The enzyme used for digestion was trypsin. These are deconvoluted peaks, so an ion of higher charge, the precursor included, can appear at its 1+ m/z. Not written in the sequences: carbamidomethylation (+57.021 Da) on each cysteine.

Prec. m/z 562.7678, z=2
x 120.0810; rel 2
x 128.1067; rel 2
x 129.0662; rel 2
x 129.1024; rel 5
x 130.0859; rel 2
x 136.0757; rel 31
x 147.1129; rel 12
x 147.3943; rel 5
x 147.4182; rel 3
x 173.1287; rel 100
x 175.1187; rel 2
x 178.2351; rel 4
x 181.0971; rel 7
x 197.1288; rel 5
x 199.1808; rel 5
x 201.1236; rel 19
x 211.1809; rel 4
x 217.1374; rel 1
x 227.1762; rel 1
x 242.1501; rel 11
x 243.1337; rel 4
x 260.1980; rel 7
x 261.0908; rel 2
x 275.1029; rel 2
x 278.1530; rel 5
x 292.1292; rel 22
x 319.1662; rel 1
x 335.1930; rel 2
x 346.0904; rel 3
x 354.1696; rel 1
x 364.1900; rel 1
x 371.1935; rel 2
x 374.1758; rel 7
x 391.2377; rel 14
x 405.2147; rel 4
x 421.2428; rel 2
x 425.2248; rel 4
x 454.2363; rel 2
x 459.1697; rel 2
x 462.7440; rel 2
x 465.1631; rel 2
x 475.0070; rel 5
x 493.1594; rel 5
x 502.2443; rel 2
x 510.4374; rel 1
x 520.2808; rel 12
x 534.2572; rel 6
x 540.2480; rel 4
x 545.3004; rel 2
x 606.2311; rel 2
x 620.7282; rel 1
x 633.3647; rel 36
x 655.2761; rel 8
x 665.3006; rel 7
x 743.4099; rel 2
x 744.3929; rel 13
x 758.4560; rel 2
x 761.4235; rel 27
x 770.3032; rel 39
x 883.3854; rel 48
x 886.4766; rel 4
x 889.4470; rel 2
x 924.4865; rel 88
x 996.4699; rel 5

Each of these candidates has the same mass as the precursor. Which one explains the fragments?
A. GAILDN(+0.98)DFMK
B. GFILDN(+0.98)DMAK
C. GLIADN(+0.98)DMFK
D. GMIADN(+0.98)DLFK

Option: A; peptide: GAILDN(+0.98)DFMK. b and y ions with a match: 11 for A, 2 for B, 6 for C and 3 for D.

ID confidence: 99%
Ion assignments:
ion	m/z
imm F	120.0810
b2	129.0662
y1-H2O	129.1024
y1-NH3	130.0859
y1	147.1129
b3	242.1501
y2	278.1530
internal-DN(+0.98)D	346.0904
y3	425.2248
internal-LDN(+0.98)D	459.1697
internal-DN(+0.98)DF	493.1594
y9++	534.2572
y4	540.2480
y5	655.2761
y6	770.3032
y7	883.3854
y8	996.4699